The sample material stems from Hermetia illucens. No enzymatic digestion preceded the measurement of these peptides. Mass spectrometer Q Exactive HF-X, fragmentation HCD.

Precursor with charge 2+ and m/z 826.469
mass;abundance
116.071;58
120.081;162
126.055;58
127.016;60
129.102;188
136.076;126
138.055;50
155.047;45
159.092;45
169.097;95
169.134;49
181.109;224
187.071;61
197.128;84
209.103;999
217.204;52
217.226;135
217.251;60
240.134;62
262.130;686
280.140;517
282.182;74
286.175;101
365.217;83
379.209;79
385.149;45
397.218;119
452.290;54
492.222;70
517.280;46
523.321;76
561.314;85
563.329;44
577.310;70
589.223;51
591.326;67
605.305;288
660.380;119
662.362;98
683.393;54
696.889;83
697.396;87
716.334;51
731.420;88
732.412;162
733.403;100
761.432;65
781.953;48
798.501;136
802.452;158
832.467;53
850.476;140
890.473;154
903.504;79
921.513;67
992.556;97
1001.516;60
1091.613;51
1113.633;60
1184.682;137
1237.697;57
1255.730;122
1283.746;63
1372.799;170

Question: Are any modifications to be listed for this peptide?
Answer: No.

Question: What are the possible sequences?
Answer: HAAPALVAAPALTAHAVA
Confidence in the match: firm, 99%

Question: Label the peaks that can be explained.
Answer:
- 169.097: internal-AP
- 181.109: a2
- 209.103: b2
- 240.134: internal-AAP
- 262.130: b3-H2O
- 280.140: b3
- 282.182: internal-PAL
- 286.175: internal-ALT
- 379.209: y4-H2O
- 397.218: y4
- 452.290: internal-PALVA
- 523.321: internal-PALVAA
- 561.314: b6
- 591.326: internal-PALTAH
- 660.380: b7
- 696.889: b15 2+
- 697.396: b15 2+ isotope
- 731.420: b8
- 732.412: b16 2+
- 781.953: b17 2+
- 802.452: b9
- 832.467: y9-H2O
- 850.476: y9
- 903.504: y10-H2O
- 921.513: y10
- 992.556: y11
- 1091.613: y12
- 1184.682: b13
- 1237.697: b14-H2O
- 1255.730: b14
- 1372.799: y15

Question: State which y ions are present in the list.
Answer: y4, y9, y10, y11, y12 and y15.

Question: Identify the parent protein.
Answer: Cuticle protein 16.5 (HERILL_LOCUS4015, A0A7R8YSQ4), residues 92 to 109.

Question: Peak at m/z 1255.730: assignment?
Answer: m/z 1255.730 represents b14, namely the first 14 residues (HAAPALVAAPALTA), charge 1+.

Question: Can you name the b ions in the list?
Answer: b2, b3, b6, b7, b8, b9, b13, b14, b15, b16 and b17.